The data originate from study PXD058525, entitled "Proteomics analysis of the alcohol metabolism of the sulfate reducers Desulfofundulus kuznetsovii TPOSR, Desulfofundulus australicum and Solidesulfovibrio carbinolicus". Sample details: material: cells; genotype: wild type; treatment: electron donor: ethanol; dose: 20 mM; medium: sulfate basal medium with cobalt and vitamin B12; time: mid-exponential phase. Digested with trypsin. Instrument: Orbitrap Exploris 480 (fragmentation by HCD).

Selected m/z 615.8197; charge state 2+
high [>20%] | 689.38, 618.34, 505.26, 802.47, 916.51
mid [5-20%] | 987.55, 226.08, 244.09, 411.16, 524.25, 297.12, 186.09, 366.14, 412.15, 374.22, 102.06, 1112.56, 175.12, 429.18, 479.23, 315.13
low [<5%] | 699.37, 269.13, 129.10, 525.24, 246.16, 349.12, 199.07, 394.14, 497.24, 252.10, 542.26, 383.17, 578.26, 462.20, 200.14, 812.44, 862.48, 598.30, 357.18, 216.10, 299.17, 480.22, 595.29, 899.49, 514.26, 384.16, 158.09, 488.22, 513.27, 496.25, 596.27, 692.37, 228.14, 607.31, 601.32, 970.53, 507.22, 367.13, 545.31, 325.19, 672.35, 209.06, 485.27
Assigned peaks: 102.06 (a1), 158.09 (y1-NH3), 175.12 (y1), 186.09 (NA internal), 200.14 (NI-CO internal), 216.10 (a2), 226.08 (b2-H2O), 228.14 (NI internal), 244.09 (b2), 246.16 (y2), 297.12 (b3-H2O), 299.17 (ANI internal), 315.13 (b3), 374.22 (y3), 411.16 (b4-H2O), 412.15 (b4-NH3), 429.18 (b4), 505.26 (y4), 514.26 (a5), 524.25 (b5-H2O), 525.24 (b5-NH3), 542.26 (b5), 595.29 (b6-H2O), 596.27 (b6-NH3), 601.32 (y5-NH3), 607.31 (prec-NH3++), 618.34 (y5), 672.35 (y6-NH3), 689.38 (y6), 802.47 (y7), 899.49 (y8-NH3), 916.51 (y8), 970.53 (y9-NH3), 987.55 (y9)
First choice: ENANIALMQAR - near certain, 99%
Modifications: none
Backbone bonds with an ion: 9 of 10
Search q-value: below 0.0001
Protein: Acetyl-coenzyme A carboxylase carboxyl transferase subunits beta/alpha (C3Y92_14705, A0A4P6HMF1)
Position in protein: 25-35
Precursor neutral mass: 1229.625 Da
Order taken from the database: E1-N2